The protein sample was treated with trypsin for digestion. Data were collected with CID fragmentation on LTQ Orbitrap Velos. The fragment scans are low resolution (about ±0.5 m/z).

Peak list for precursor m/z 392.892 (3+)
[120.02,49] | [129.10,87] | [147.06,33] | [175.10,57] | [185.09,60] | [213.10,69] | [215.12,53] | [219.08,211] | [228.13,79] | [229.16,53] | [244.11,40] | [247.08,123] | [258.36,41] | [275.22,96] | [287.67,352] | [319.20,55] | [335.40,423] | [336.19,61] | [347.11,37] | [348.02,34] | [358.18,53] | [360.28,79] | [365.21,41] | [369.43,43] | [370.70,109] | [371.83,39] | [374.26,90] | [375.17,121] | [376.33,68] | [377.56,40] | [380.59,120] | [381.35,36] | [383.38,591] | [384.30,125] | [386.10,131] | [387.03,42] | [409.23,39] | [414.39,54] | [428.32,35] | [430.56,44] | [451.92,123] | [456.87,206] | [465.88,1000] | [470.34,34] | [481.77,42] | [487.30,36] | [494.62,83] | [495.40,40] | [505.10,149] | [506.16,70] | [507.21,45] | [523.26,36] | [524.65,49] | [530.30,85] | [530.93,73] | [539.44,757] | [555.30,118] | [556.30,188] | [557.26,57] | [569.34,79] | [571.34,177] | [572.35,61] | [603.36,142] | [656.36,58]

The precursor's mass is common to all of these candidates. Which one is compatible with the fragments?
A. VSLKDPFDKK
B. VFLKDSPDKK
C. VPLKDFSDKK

It's B: VFLKDSPDKK.

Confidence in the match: confident, 99%
Peak annotations: 147.06 -> y(1) +K, 275.22 -> y(2) +K, 487.30 -> y(4) +PD, 287.67 -> y(5)²⁺ +S, 465.88 -> y(8)²⁺ +LKD, 539.44 -> y(9)²⁺ +F, 247.08 -> b(2) +VF, 360.28 -> b(3) +L, 603.36 -> b(5) +KD, 451.92 -> b(8)²⁺ +SPD, 129.10 -> y(1)-H2O, 456.87 -> y(8)-H2O²⁺, 219.08 -> a(2), 120.02 -> imm F